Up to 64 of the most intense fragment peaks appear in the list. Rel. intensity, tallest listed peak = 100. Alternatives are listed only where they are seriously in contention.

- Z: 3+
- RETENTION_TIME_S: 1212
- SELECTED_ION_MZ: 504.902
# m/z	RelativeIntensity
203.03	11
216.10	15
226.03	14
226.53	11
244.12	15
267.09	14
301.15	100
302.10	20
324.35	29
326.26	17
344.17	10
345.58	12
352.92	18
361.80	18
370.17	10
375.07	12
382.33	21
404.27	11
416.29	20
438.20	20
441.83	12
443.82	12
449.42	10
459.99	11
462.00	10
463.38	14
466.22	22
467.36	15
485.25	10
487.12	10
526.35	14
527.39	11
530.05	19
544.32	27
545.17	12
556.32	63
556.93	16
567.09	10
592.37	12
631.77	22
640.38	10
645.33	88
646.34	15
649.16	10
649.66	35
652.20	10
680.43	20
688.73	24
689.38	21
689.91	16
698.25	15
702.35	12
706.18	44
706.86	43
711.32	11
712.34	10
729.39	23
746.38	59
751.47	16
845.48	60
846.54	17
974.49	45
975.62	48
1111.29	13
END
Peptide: TNGEHEVTTQDGPK
Match confidence: secure, 99%
Modifications: none
Molecular formula: C61H97N19O26
Monoisotopic mass: 1511.6852 Da
Matched intensity: 47%
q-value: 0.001
Observed mass: 1511.684 Da
Peak annotations: 301.15 (y3), 645.33 (y6), 556.32 (y10++), 845.48 (y8), 746.38 (y7), 974.49 (y9), 706.18 (y13++), 649.66 (y12++), 544.32 (y5), 729.39 (y7-NH3), 416.29 (y4), 846.54 (y8 isotope), 216.10 (b2), 646.34 (y6 isotope), 244.12 (y2), 545.17 (y5 isotope), 485.25 (b9++)

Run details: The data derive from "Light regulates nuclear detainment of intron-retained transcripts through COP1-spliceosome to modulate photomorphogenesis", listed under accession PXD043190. The biological source of the sample is Arabidopsis thaliana. Conditions of this sample: genotype: DCS6 overexpression (YFP tag); treatment: immunoprecipitation bait DCS6 (YFP tag). Proteins were cut into peptides with trypsin. MS2 spectra: HCD, acquired on Orbitrap Fusion. Fragment masses are of low resolution, good to about 0.5 m/z.